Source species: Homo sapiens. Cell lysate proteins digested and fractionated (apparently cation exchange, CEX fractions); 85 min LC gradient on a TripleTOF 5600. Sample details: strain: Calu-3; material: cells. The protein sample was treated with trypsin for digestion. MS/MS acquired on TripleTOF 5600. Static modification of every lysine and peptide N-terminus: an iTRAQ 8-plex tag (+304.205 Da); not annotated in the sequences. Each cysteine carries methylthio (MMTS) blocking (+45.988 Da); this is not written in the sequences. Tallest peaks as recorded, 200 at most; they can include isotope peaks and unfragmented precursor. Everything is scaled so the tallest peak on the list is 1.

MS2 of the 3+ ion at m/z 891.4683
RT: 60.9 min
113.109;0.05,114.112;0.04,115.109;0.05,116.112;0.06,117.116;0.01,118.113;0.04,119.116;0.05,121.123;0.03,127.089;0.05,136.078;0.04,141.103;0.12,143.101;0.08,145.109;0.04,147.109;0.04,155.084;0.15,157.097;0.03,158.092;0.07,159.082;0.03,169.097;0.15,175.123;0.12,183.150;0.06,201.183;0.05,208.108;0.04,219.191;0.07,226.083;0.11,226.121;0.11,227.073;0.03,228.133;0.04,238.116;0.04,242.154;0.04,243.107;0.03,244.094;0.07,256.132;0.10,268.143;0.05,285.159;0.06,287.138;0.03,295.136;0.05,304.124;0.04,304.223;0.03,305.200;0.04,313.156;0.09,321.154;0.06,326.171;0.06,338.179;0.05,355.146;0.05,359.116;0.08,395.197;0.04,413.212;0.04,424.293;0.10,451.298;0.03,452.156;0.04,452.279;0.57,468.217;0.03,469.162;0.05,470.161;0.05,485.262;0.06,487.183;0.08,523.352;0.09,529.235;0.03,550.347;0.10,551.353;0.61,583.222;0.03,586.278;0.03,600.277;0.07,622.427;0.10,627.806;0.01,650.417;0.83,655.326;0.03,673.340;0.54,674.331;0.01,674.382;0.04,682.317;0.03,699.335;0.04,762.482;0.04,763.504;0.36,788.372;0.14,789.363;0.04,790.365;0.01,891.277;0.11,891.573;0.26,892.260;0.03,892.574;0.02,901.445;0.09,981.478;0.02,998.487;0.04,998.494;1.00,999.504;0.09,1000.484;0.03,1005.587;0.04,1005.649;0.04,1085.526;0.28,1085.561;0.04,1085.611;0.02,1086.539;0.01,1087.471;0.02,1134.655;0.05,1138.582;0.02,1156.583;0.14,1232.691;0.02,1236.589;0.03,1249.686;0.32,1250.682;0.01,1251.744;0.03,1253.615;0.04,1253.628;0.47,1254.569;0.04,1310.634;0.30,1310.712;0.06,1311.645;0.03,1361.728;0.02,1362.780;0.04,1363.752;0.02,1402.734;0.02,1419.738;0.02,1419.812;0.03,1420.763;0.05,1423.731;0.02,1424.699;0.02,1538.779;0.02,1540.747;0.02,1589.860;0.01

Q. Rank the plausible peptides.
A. FVVIQNEDLGPASPLDSTFYR - 99%

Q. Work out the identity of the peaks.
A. reporter ion (113.109); reporter ion (114.112); reporter ion (115.109); reporter ion (116.112); reporter ion (117.116); reporter ion (118.113); reporter ion (119.116); reporter ion (121.123); immonium Y (136.078); PA-CO internal (141.103); GP internal (155.084); y1-NH3 (158.092); PA internal (169.097); NE-H2O internal (226.083); GPA internal (226.121); NE internal (244.094); PAS internal (256.132); y2-NH3 (321.154); PLD internal (326.171); y2 (338.179); a1 (424.293); b1 (452.279); y3-NH3 (468.217); QNED internal (487.183); a2 (523.352); b2 (551.353); a3 (622.427); b3 (650.417); y5-H2O (655.326); y5 (673.340); b4 (763.504); y6 (788.372); y7 (901.445); y8-NH3 (981.478); y8 (998.494); y8 M+1 (999.504); b6 (1005.587); y9 (1085.526); b7 (1134.655); y10 (1156.583); y11-NH3 (1236.589); b8 (1249.686); b8 M+1 (1250.682); y11 (1253.615); y12 (1310.634); y12 M+1 (1311.645); b9 (1362.780); b10-NH3 (1402.734); y13 (1423.731); y14 (1538.779)

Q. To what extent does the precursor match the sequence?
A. The m/z should be 891.4673 in theory, so the error is +1.1 ppm.

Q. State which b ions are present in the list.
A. b1, b2, b3, b4, b6, b7, b8 and b9.

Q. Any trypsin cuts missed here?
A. There are none.

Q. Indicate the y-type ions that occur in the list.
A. y2, y5, y6, y7, y8, y9, y10, y11, y12, y13 and y14.